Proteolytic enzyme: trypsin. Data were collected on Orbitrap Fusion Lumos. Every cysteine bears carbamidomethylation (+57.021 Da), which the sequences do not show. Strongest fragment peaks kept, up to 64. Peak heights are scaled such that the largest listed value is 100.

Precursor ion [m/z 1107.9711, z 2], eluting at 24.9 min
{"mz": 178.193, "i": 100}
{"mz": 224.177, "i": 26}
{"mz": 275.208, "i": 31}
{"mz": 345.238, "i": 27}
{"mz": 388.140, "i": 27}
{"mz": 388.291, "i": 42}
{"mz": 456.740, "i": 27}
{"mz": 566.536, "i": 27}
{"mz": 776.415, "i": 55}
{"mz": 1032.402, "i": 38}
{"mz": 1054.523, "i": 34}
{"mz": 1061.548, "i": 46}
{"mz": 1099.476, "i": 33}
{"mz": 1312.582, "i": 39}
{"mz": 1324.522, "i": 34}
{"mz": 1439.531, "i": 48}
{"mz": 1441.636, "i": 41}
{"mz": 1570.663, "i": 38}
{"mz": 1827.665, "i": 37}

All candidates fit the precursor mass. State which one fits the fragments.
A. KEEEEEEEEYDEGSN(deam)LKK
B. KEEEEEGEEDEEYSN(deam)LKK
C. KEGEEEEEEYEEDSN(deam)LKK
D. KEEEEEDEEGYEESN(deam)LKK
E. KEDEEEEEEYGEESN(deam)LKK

(A)

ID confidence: 0.99
Marked peaks: 275.21 (y2), 388.29 (y3), 776.42 (y7), 1312.58 (y11), 1441.64 (y12), 1570.66 (y13), 1032.40 (b8), 1324.52 (b10), 1439.53 (b11), 1827.67 (b15), 1099.48 (precursor-17^2)